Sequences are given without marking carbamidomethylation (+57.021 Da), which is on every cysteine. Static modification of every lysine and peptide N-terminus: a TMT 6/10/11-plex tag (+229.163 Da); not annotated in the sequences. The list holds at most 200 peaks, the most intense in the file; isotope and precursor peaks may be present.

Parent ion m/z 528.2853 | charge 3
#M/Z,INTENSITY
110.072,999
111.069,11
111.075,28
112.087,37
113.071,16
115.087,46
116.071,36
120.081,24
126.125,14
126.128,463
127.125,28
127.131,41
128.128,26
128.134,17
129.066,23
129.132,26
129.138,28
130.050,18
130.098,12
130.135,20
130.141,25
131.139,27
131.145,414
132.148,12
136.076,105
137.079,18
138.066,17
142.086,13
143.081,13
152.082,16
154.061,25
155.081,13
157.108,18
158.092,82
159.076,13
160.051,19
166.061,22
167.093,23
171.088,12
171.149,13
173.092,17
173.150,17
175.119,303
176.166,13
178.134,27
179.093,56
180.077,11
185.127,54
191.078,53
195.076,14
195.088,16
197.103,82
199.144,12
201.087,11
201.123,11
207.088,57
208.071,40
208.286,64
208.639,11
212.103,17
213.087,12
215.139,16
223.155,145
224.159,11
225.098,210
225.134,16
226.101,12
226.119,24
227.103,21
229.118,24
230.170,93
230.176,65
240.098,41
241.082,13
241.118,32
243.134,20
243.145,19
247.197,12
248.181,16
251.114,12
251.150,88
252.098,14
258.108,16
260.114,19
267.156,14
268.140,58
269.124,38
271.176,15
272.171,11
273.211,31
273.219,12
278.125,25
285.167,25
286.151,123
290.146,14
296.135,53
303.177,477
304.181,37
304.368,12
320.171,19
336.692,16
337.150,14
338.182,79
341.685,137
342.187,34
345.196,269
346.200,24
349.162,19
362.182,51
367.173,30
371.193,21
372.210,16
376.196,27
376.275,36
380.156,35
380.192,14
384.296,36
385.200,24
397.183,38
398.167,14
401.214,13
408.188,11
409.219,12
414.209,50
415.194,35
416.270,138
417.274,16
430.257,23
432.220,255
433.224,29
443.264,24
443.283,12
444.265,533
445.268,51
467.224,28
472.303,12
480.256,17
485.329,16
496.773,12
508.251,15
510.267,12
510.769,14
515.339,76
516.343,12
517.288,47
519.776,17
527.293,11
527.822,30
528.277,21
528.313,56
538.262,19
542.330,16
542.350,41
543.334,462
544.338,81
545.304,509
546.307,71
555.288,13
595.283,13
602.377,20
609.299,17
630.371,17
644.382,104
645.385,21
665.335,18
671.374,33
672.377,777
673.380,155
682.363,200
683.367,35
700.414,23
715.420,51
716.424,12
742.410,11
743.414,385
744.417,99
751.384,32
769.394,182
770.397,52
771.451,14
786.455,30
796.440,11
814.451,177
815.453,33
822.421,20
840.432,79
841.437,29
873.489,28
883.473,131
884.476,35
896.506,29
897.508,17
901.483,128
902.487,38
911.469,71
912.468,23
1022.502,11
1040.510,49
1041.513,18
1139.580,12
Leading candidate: DVVEAASHIEQR (0.99)
Molecular formula: C64[13C]4H112N19[15N]O23
Intensity explained: 83%
Backbone bonds with an ion: 11 of 11
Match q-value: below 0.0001
Protein match: Integrin alpha-11 (ITGA11, Q9UKX5)
Residues: 224-235
Order not fixed by the main ion series: none
Ions assigned:
  110.072 imm(H)
  672.377 b4+
  444.265 b2+
  545.304 y4+
  303.177 y2+
  126.128 reporter
  543.334 b3+
  131.145 reporter
  743.414 b5+
  175.119 y1+
  345.196 b1+
  432.220 y3+
  225.098 internal SH
  682.363 y5+
  769.394 y6+
  814.451 b6+
  673.380 b4+ 13C
  223.155 internal HI-CO
  416.270 a2+
  341.685 y5++
  883.473 b7-H2O+
  901.483 b7+
  286.151 y2-NH3+
  644.382 a4+
  744.417 b5+ 13C
  230.170 cleaved tag
  251.150 internal HI
  158.092 y1-NH3+
  197.103 internal SH-CO
  544.338 b3+ 13C
  840.432 y7+
  338.182 internal SHI
  515.339 a3+
  546.307 y4+ 13C
  911.469 y8+
  207.088 internal SH-H2O
  296.135 internal ASH
  770.397 y6+ 13C
  445.268 b2+ 13C
  715.420 a5+
  362.182 internal HIE-H2O
  414.209 y3-H2O+
  1040.510 y9+
  115.087 internal AA-CO
  127.131 reporter
  240.098 internal EQ-H2O
  902.487 b7+ 13C
  112.087 imm(R-NH3)
  304.181 y2+ 13C
  683.367 y5+ 13C
  884.476 b7-H2O+ 13C
  415.194 y3-NH3+
  342.187 y5++ 13C
  815.453 b6+ 13C
  751.384 y6-H2O+
  786.455 a6+
  367.173 internal AASH
  433.224 y3+ 13C
  841.437 y7+ 13C
  467.224 internal SHIE
  129.138 reporter
  127.125 reporter
  111.075 imm(H) 13C
  873.489 a7+
  131.139 reporter
  376.196 y6-H2O++
  129.132 reporter
  128.128 reporter
  130.141 reporter
  278.125 internal ASH-H2O
  285.167 y2-H2O+
  346.200 b1+ 13C
  385.200 y6++
  229.118 internal VE
  912.468 y8+ 13C
  645.385 a4+ 13C
  371.193 internal IEQ
  130.135 reporter
  822.421 y7-H2O+
  243.134 internal IE
  320.171 internal SHI-H2O
  665.335 y5-NH3+
  1041.513 y9+ 13C
  157.108 y1-H2O+
  519.776 b8++
  173.092 internal EA-CO
  128.134 reporter
  417.274 a2+ 13C
  215.139 internal IE-CO
  258.108 internal EQ
  508.251 internal HIEQ
  126.125 reporter
  510.769 b8-H2O++
  380.192 internal HIE
  159.076 internal AS
  143.081 internal AA
  171.149 internal VV-CO
  199.144 internal VV
  516.343 a3+ 13C
  132.148 reporter 13C
  226.101 internal SH 13C
  716.424 a5+ 13C
  409.219 internal ASHI
  1139.580 y10+
  201.123 internal VE-CO
  527.293 y4-H2O+
  224.159 internal HI-CO 13C
  1022.502 y9-H2O+
  201.087 internal EA
  796.440 b6-H2O+

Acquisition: Derived from Homo sapiens. Experimental condition: run type: fraction series; material: cells; fraction: 2. Digested with trypsin. Acquired on Q Exactive HF with HCD.